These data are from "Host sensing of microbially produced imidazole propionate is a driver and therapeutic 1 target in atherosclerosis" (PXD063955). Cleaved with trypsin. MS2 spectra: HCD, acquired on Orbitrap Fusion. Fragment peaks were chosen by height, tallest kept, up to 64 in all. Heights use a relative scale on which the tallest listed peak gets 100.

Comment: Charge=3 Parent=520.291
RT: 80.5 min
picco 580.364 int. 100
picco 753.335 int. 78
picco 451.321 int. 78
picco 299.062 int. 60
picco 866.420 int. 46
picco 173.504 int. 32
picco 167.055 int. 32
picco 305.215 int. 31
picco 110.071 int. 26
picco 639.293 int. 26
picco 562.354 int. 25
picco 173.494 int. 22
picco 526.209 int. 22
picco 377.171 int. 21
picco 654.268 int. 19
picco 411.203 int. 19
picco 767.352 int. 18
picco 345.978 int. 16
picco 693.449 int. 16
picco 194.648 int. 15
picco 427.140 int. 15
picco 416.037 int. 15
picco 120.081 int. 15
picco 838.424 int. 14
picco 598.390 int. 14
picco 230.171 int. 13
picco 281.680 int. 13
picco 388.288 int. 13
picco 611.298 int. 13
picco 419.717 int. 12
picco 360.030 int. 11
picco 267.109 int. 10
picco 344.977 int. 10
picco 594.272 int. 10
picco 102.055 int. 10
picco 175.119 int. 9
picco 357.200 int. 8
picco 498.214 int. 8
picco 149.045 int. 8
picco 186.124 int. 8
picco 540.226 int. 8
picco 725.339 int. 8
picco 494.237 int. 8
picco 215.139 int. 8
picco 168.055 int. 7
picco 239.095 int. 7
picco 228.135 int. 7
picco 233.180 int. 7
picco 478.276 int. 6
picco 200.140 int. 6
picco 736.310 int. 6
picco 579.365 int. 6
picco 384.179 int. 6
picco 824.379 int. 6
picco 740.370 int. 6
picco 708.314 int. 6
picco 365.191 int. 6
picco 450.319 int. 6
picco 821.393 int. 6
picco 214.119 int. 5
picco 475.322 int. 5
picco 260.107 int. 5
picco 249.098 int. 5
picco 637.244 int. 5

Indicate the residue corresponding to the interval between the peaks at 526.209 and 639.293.
The match is leucine or isoleucine (L/I): gap 113.084, residue mass 113.084.

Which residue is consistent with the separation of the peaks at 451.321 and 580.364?
A gap of 129.043 fits glutamate (E), residue mass 129.043.

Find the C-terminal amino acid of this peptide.
Lysine, K.

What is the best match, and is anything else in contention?
VC[+57.0215]EHLNLLEK[+304.2071]
Match probability: 0.99

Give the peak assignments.
mz,ion
102.055,Imm-E
110.071,Imm-H
200.140,internal LN-28
228.135,internal LN
249.098,internal EH-18
260.107,b2
267.109,internal EH
281.680,y2-18^2
305.215,whole tag
365.191,internal HLN
377.171,b6^2
427.140,internal C[+57.0215]EH
451.321,y1
478.276,internal HLNL
494.237,internal EHLN
498.214,a4
526.209,b4
540.226,internal C[+57.0215]EHL
562.354,y2-18
580.364,y2
611.298,a5
639.293,b5
693.449,y3
725.339,a6
736.310,b6-17
753.335,b6
838.424,a7
866.420,b7

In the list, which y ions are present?
y1, y2 and y3.

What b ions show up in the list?
b2, b4, b5, b6 and b7.

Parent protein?
Band 4.1-like protein 1 (Epb41l1, Q9Z2H5), residues 126 to 135 (shared; other genes: 3).